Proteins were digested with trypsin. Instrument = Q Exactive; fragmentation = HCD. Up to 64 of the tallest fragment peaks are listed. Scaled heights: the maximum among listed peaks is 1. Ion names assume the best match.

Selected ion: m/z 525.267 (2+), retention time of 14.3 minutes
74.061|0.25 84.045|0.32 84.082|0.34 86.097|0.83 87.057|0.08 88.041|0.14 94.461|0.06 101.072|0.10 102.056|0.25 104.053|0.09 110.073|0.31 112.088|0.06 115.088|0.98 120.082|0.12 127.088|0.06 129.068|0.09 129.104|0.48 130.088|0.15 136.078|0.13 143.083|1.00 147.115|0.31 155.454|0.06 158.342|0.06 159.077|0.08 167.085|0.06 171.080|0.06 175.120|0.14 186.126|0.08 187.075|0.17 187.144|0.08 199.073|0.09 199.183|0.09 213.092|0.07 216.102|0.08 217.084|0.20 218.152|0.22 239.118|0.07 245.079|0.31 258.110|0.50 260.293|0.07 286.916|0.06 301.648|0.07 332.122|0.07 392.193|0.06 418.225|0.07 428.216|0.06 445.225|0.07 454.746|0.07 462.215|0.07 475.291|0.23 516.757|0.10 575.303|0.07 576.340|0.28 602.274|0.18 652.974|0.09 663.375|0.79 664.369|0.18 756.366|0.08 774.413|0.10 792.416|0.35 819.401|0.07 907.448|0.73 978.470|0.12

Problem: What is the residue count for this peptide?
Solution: 11 residues.

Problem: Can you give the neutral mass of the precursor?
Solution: M = (m/z − 1.00728) × 2 = 1048.519 Da.

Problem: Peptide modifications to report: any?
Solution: Negative.

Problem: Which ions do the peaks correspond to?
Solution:
74.061 imm. T
84.045 imm. E-H2O
84.082 imm. K-NH3
86.097 imm. L/I
88.041 imm. D
102.056 imm. E
115.088 a2
129.104 y1-H2O
130.088 y1-NH3
143.083 b2
147.115 y1
159.077 internal-TG
187.075 internal-AD
199.073 internal-ES-H2O
217.084 internal-ES
218.152 y2
245.079 internal-DE
258.110 b3
445.225 y9-H2O++
475.291 y5
516.757 precursor-NH3++
576.340 y6
663.375 y7
774.413 y8-H2O
792.416 y8
907.448 y9
978.470 y10

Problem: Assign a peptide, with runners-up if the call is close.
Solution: AADESTGSIAK - 0.99

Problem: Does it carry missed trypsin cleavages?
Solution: Count: 0.